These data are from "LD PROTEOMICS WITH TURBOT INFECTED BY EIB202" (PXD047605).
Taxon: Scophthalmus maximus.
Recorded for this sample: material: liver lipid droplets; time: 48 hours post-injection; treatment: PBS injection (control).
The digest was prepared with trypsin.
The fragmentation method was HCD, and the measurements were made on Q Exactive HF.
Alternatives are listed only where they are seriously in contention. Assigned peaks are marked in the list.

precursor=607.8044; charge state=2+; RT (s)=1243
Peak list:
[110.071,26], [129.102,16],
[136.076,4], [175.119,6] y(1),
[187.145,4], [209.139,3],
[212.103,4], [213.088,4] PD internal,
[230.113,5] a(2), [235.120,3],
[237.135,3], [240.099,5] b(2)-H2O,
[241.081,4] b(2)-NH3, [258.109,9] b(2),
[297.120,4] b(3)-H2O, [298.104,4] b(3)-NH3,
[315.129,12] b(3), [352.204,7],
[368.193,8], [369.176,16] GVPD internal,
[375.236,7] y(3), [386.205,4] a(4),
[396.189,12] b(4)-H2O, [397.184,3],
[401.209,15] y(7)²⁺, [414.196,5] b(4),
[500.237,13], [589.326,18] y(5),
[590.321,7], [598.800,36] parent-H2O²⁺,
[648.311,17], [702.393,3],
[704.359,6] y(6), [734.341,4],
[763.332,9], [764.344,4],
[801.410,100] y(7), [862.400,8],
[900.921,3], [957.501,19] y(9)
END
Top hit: QEGVPDVDVTR
Certainty: 99%
Calculated mass: 1213.5939 Da
Matched intensity: 66%
Observed mass: 1213.594 Da
Residues whose order the peaks leave open: Q1-E2, V7-D8, V9-T10